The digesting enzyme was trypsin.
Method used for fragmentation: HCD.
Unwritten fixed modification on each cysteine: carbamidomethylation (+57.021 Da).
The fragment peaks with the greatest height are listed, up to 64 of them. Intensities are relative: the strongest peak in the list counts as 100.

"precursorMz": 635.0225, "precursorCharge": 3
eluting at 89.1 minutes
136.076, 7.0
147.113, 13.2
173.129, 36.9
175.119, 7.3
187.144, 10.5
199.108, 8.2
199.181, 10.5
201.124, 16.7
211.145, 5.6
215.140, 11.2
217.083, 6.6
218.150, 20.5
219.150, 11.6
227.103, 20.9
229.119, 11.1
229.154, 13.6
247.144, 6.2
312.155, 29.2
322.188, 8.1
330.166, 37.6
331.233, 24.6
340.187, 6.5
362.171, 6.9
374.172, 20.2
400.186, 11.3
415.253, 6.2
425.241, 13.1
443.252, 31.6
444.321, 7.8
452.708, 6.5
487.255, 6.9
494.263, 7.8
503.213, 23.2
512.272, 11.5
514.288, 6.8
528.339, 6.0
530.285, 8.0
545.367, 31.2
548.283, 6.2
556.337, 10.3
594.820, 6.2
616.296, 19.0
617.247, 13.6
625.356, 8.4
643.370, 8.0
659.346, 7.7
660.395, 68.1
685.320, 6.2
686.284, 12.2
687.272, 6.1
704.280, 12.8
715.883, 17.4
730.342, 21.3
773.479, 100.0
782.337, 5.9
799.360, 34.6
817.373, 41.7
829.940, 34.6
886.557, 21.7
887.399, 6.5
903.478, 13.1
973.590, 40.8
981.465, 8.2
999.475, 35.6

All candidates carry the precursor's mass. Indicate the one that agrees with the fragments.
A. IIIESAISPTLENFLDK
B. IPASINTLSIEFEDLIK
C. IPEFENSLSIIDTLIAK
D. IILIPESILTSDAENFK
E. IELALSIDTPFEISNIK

Candidate C, IPEFENSLSIIDTLIAK.

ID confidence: 99%
Peak assignments: y(1) = 147.113, y(2) = 218.150, y(3) = 331.233, y(4) = 444.321, y(5) = 545.367, y(6) = 660.395, y(7) = 773.479, y(8) = 886.557, y(9) = 973.590, b(2) = 211.145, b(3) = 340.187, b(4) = 487.255, b(5) = 616.296, b(6) = 730.342, b(7) = 817.373, y(2)-NH3 = 201.124, y(5)-NH3 = 528.339, y(6)-NH3 = 643.370, y(6)-NH3^2 = 322.188, b(7)-H2O = 799.360, b(9)-H2O = 999.475, internal TL-CO = 187.144, internal PE-CO = 199.108, internal TL = 215.140, internal DT = 217.083, internal PE = 227.103, internal ID = 229.119, internal IDT-H2O = 312.155, internal IDT = 330.166, internal PEF = 374.172, internal IIDT = 443.252, internal PEFE = 503.213